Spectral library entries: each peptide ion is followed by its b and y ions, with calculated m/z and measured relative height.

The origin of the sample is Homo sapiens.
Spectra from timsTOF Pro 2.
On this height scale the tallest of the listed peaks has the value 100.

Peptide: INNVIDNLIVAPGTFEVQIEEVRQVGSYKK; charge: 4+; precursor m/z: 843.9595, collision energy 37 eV
* 228.134;15 b2
* 275.208;16 y2
* 342.177;17 b3
* 441.246;21 b4
* 532.814;21 y9 2+
* 554.330;13 b5
* 669.357;20 b6
* 718.399;23 y12 2+
* 782.428;23 y13 2+
* 783.400;55 b7
* 831.962;15 y14 2+
* 896.484;86 b8
* 965.553;11 y8
* 970.018;39 y16 2+
* 1009.568;83 b9
* 1020.542;19 y17 2+
* 1049.052;25 y18 2+
* 1064.621;9 y9
* 1097.579;100 y19 2+
* 1108.636;18 b10
* 1133.097;33 y20 2+
* 1179.673;11 b11
* 1182.632;38 y21 2+
* 1239.174;17 y22 2+
* 1295.716;13 y23 2+
* 1563.849;10 y13
* 1613.859;13 b29 2+

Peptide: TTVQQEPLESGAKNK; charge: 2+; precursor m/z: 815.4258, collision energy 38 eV
* 261.156;37 y2
* 430.230;45 b4
* 517.309;52 y5
* 558.288;71 b5
* 604.341;20 y6
* 687.331;100 b6
* 733.384;33 y7
* 897.468;44 b8
* 943.521;40 y9
* 1026.510;13 b9
* 1072.563;53 y10
* 1200.622;17 y11
* 1328.680;52 y12

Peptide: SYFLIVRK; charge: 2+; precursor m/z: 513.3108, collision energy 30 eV
* 251.103;39 b2
* 303.214;10 y2
* 398.171;26 b3
* 402.282;10 y3
* 511.255;17 b4
* 515.366;37 y4
* 624.339;8 b5
* 628.450;79 y5
* 723.408;7 b6
* 775.519;100 y6
* 879.509;7 b7
* 938.582;6 y7

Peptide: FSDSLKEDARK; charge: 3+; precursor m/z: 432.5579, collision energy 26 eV
* 309.664;78 y5 2+
* 373.711;83 y6 2+
* 374.251;76 y3
* 430.253;55 y7 2+
* 473.769;93 y8 2+
* 489.278;15 y4
* 531.283;100 y9 2+
* 574.799;78 y10 2+
* 618.321;69 y5
* 746.416;32 y6
* 859.500;30 y7
* 946.532;61 y8

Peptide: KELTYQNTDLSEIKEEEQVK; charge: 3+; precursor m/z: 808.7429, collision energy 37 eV
* 246.181;65 y2
* 371.229;32 b3
* 374.240;17 y3
* 445.235;66 y7 2+
* 472.277;21 b4
* 501.777;62 y8 2+
* 503.282;34 y4
* 547.262;81 b9 2+
* 566.298;15 y9 2+
* 609.814;58 y10 2+
* 632.325;35 y5
* 635.340;39 b5
* 666.356;49 y11 2+
* 723.870;69 y12 2+
* 761.368;12 y6
* 763.398;19 b6
* 768.383;38 b13 2+
* 774.394;55 y13 2+
* 831.415;40 y14 2+
* 889.463;14 y7
* 895.444;39 y15 2+
* 961.473;17 b16 2+
* 976.976;55 y16 2+
* 978.489;38 b8
* 1025.994;56 b17 2+
* 1084.042;100 y18 2+
* 1093.516;28 b9
* 1131.589;34 y9
* 1148.563;43 y19 2+
* 1218.621;25 y10
* 1331.705;30 y11
* 1422.675;31 b12
* 1535.759;23 b13

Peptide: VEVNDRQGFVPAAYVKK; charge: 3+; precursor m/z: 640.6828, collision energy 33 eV
* 229.118;25 b2
* 275.208;23 y2
* 328.187;35 b3
* 374.276;17 y3
* 388.737;33 y7 2+
* 438.271;28 y8 2+
* 449.723;25 b8 2+
* 523.257;53 b9 2+
* 537.340;12 y4
* 572.791;44 b10 2+
* 608.377;10 y5
* 621.317;33 b11 2+
* 656.836;20 b12 2+
* 679.414;35 y6
* 682.396;19 y12 2+
* 739.909;12 y13 2+
* 776.466;100 y7
* 796.931;21 y14 2+
* 841.416;13 b7
* 846.465;66 y15 2+
* 875.535;17 y8
* 898.438;33 b8
* 910.986;32 y16 2+
* 1045.506;30 b9
* 1144.575;40 b10
* 1207.683;17 y11

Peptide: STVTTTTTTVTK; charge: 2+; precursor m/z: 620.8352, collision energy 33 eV
* 389.203;81 b4
* 448.277;40 y4
* 591.298;61 b6
* 650.372;100 y6
* 692.346;42 b7
* 751.420;42 y7
* 852.467;68 y8
* 953.515;60 y9
* 1052.583;37 y10

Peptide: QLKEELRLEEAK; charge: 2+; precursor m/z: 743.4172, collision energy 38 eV
* 476.235;68 y4
* 499.287;75 b4
* 745.420;82 y6
* 858.504;100 y7
* 987.547;15 y8
* 1116.589;71 y9
* 1244.684;44 y10
* 1268.684;68 b10